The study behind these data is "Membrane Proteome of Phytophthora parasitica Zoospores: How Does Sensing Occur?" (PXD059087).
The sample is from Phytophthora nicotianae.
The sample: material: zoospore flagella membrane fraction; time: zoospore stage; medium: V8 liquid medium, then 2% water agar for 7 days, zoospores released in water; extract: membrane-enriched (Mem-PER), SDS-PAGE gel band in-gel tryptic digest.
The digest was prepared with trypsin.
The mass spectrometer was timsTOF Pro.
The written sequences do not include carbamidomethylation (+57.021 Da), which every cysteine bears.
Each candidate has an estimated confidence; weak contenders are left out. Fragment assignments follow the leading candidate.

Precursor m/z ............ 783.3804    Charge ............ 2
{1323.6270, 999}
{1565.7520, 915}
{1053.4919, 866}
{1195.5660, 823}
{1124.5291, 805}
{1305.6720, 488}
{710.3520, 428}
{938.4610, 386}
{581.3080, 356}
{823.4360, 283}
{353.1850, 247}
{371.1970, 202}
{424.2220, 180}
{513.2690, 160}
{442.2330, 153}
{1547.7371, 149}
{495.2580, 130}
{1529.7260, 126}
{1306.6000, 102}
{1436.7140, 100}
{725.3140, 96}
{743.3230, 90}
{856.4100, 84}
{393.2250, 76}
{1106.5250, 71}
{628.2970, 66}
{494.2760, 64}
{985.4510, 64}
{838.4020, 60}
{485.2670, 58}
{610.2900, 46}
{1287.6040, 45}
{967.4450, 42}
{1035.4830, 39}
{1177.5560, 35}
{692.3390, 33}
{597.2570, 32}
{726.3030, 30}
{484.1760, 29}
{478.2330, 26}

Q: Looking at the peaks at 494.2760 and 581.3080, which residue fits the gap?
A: Delta = 87.0320; match: serine (S) (residue mass 87.0320).

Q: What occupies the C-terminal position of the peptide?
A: Arginine, i.e. R.

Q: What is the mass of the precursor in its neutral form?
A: 1564.746 Da. Working: subtract the proton mass 1.00728 from the m/z, then multiply by 2.

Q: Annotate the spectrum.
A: 393.2250 -> y3 +FAR, 494.2760 -> y4 +T, 581.3080 -> y5 +S, 710.3520 -> y6 +E, 823.4360 -> y7 +L, 938.4610 -> y8 +D, 1053.4919 -> y9 +D, 1124.5291 -> y10 +A, 1195.5660 -> y11 +A, 1323.6270 -> y12 +Q, 1436.7140 -> y13 +L, 371.1970 -> b3 +ELQ, 442.2330 -> b4 +A, 513.2690 -> b5 +A, 628.2970 -> b6 +D, 743.3230 -> b7 +D, 856.4100 -> b8 +L, 985.4510 -> b9 +E, 692.3390 -> y6-H2O, 1035.4830 -> y9-H2O, 1106.5250 -> y10-H2O, 1177.5560 -> y11-H2O, 1306.6000 -> y12-NH3, 353.1850 -> b3-H2O, 424.2220 -> b4-H2O, 495.2580 -> b5-H2O, 610.2900 -> b6-H2O, 725.3140 -> b7-H2O, 726.3030 -> b7-NH3, 838.4020 -> b8-H2O, 967.4450 -> b9-H2O, 1565.7520 -> parent

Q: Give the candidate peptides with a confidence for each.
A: ELQAADDLESTFAR (confidence 99%)

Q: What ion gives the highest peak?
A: The signal at m/z 1323.6270 corresponds to y12, namely the last 12 residues (QAADDLESTFAR), charge 1+.

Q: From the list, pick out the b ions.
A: b3, b4, b5, b6, b7, b8 and b9.